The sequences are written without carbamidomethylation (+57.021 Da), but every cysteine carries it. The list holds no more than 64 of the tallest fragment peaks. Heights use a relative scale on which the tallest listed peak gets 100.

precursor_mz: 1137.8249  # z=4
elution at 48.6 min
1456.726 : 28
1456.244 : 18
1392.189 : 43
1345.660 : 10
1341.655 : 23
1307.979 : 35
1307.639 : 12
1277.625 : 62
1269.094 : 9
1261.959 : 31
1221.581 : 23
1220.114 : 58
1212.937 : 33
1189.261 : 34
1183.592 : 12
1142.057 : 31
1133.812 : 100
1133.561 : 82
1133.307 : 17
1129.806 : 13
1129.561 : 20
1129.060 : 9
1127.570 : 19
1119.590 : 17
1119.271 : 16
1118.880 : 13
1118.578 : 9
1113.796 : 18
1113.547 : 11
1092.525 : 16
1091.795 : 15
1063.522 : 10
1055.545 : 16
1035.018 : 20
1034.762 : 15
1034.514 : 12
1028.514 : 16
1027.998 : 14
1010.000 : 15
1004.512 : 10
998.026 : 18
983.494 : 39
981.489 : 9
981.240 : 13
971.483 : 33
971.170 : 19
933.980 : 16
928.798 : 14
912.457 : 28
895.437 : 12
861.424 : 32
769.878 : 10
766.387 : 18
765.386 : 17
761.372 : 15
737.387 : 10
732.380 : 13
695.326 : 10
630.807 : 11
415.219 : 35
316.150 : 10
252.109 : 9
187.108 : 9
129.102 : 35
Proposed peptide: VSLDVNHFAPDELTVKTKDGVVEITGKHEERQDEHGYISR
Assignment confidence: 99%
Mods: none
Error: +0.5 ppm
Explained intensity: 69%
Bonds covered: 21 of 39
Protein's organism: Homo sapiens
Neutral mass: 4547.270 Da
Order taken from the database: V1-S2, L3-D4, P10-D11, E12-T14, G20-V21, I24-E29, R31-D33, H35-R40
Peaks accounted for:
1456.726 : 28 "n/a"
1456.244 : 18 "y25++"
1392.189 : 43 "y24++"
1345.660 : 10 "y35+++"
1341.655 : 23 "y23++"
1307.979 : 35 "y34+++ M+1"
1307.639 : 12 "y34+++"
1277.625 : 62 "y22++"
1269.094 : 9 "y22-NH3++"
1261.959 : 31 "y33+++"
1221.581 : 23 "n/a"
1220.114 : 58 "y21++"
1212.937 : 33 "y32+++"
1189.261 : 34 "y31+++"
1183.592 : 12 "n/a"
1142.057 : 31 "y19++"
1133.812 : 100 "p-NH3++++ M+1"
1133.561 : 82 "p-NH3++++"
1133.307 : 17 "p-H2O++++"
1129.806 : 13 "n/a"
1129.561 : 20 "n/a"
1129.060 : 9 "n/a"
1127.570 : 19 "n/a"
1119.590 : 17 "n/a"
1119.271 : 16 "n/a"
1118.880 : 13 "n/a"
1118.578 : 9 "y29+++"
1113.796 : 18 "n/a"
1113.547 : 11 "n/a"
1092.525 : 16 "y18++"
1091.795 : 15 "n/a"
1063.522 : 10 "b10-NH3"
1055.545 : 16 "b19++"
1035.018 : 20 "n/a"
1034.762 : 15 "n/a"
1034.514 : 12 "n/a"
1028.514 : 16 "n/a"
1027.998 : 14 "y17++"
1010.000 : 15 "n/a"
1004.512 : 10 "n/a"
998.026 : 18 "b18++"
983.494 : 39 "b9"
981.489 : 9 "n/a"
981.240 : 13 "n/a"
971.483 : 33 "n/a"
971.170 : 19 "y25+++"
933.980 : 16 "b17++"
928.798 : 14 "n/a"
912.457 : 28 "b8"
895.437 : 12 "b8-NH3"
861.424 : 32 "y7"
769.878 : 10 "b14++"
766.387 : 18 "n/a"
765.386 : 17 "b7"
761.372 : 15 "b14-NH3++"
737.387 : 10 "n/a"
732.380 : 13 "y6"
695.326 : 10 "y11++"
630.807 : 11 "y10++"
415.219 : 35 "b4"
316.150 : 10 "internal SLD"
252.109 : 9 "internal NH"
187.108 : 9 "b2"
129.102 : 35 "n/a"

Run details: In terms of species, the sample is from Homo sapiens. Sample details: strain: MCF-7; material: cell lysate; method: SILAC, Q Exactive; silac pair: MCF-7 vs MCF-7 control. The peptides come from proteins digested with trypsin. Peptide fragmentation: HCD.